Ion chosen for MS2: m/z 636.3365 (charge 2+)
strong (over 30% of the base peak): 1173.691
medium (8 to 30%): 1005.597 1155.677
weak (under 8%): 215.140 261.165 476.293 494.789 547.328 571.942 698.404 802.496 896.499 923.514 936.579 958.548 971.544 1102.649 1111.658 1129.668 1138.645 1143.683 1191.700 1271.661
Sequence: APS(+79.97)R(+6.02)NLAPTPR(+6.02) 90%
Modified residues: phosphorylation on S3, a heavy SILAC label on R4 and a heavy SILAC label on R11 | Molecular formula: C38[13C]12H87N18O18P | Theoretical neutral mass: 1270.6586 Da | Mass error: -0.1 ppm | Bond coverage: 3 of 10 | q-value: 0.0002 | Protein match: Interferon regulatory factor 2-binding protein 1 (IRF2BP1, Q8IU81) | Species: Homo sapiens | Stretches of unproven order: A1-S3, R4-L6, P8-R11
Marked peaks: 1005.597 is y9-H3PO4+, 1271.661 is prec+, 936.579 is y8+, 261.165 is y2-NH3+, 698.404 is b7-H3PO4+, 1102.649 is y10-H3PO4+, 896.499 is b9-H3PO4+, 547.328 is y5+, 476.293 is y4+

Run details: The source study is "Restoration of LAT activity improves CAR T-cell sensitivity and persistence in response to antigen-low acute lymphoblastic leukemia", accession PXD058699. Species of origin: Homo sapiens. Digestion of the proteins employed trypsin. Source instrument: Q Exactive HF-X. The software merged each recognised isotope cluster into one peak at charge 1.